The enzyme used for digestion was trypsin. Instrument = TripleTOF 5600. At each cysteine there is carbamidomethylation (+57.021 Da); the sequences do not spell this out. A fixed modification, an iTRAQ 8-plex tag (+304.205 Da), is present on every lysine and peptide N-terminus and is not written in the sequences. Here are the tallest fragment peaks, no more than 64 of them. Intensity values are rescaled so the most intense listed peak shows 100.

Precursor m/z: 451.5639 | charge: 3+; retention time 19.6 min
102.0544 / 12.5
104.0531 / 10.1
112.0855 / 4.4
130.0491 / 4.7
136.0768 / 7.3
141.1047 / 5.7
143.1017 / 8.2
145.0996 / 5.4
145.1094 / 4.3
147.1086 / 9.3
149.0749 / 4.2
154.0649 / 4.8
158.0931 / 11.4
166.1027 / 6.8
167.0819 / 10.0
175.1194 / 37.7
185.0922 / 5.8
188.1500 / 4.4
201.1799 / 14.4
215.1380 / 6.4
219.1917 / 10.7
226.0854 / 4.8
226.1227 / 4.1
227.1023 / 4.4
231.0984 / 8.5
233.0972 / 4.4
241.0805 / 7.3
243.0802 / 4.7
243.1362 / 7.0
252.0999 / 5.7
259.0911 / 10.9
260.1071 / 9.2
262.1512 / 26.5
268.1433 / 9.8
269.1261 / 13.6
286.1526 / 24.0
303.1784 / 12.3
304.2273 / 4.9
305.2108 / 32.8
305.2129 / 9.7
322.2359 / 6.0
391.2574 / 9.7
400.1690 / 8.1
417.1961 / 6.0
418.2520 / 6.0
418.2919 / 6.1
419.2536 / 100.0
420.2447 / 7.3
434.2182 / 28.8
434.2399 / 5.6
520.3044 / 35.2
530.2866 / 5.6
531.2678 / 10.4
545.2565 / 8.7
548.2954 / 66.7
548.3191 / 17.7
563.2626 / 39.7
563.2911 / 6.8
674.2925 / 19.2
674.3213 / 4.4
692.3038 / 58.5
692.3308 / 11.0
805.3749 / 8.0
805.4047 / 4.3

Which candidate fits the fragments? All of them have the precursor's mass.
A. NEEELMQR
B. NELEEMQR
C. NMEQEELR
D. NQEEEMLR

The answer is B, NELEEMQR. The matched b and y ions number 6 for A, 8 for B, 2 for C and 4 for D.

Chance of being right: 99%
Identified fragments: Imm-E at 102.0544, Imm-M at 104.0531, Imm-R-NH3 at 112.0855, y1-NH3 at 158.0931, y1 at 175.1194, internal-EL-CO at 215.1380, internal-EE-CO at 231.0984, internal-EE-H2O at 241.0805, internal-EL at 243.1362, internal-EE at 259.0911, internal-MQ at 260.1071, y2-NH3 at 286.1526, y2 at 303.1784, cleaved tag at 305.2129, a1 at 391.2574, y3-NH3 at 417.1961, b1 at 419.2536, y3 at 434.2182, a2 at 520.3044, b2-H2O at 530.2866, b2-NH3 at 531.2678, y4-H2O at 545.2565, b2 at 548.2954, y4 at 563.2626, y5-H2O at 674.2925, y5 at 692.3038, y6 at 805.3749